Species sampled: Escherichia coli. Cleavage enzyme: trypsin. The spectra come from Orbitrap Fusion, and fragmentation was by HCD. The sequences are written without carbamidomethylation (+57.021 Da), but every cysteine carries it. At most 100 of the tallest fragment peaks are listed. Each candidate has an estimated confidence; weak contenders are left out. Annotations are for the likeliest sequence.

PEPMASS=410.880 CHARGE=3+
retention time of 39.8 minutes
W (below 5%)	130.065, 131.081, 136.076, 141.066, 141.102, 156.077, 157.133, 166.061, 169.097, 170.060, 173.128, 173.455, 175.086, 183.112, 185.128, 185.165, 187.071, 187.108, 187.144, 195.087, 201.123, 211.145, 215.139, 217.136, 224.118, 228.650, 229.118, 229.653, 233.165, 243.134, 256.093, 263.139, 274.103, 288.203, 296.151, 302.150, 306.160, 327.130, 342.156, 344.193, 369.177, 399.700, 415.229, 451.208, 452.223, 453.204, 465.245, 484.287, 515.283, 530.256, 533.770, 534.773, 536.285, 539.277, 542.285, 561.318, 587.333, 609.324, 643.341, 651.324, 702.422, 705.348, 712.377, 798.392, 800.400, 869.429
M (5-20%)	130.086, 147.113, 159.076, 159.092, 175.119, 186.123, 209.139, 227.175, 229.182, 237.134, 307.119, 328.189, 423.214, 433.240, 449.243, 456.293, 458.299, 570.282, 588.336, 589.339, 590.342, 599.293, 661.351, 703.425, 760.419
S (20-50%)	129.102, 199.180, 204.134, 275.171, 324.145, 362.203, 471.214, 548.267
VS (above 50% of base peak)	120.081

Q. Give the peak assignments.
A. 120.081 imm. F, 129.102 y(1)-18, 130.086 y(1)-17, 131.081 int(AS-28), 141.066 int(AS-18), 147.113 y(1), 159.076 int(AS), 159.092 imm. W, 186.123 y(2)-18, 187.071 int(DA), 187.108 y(2)-17, 201.123 int(LD-28), 204.134 y(2), 209.139 int(HV-28), 229.118 int(LD), 237.134 int(HV), 256.093 int(DAS-18), 274.103 int(DAS), 275.171 y(3), 296.151 int(WH-28), 306.160 a(2), 324.145 int(WH), 328.189 int(VLD), 344.193 y(4)-18, 362.203 y(4), 399.700 b(6)^2, 415.229 y(5)-18, 423.214 int(WHV), 433.240 y(5), 449.243 y(9)^2, 453.204 b(3)-18, 465.245 int(HVLD), 471.214 b(3), 530.256 y(6)-18, 533.770 y(10)-17^2, 542.285 y(10)^2, 548.267 y(6), 570.282 b(4), 643.341 y(7)-18, 661.351 y(7), 760.419 y(8), 798.392 b(6), 869.429 b(7)

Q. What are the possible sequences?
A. FWHVLDASAGK
Confidence: very high
Other contenders: none

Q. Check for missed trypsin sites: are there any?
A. Missed sites: 0.

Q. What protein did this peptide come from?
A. Mannosyl-3-phosphoglycerate phosphatase (yedP, Q8XB99), residues 178 to 188.

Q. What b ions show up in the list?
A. b3, b4, b6 and b7.

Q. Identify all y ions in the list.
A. y1, y2, y3, y4, y5, y6, y7, y8, y9 and y10.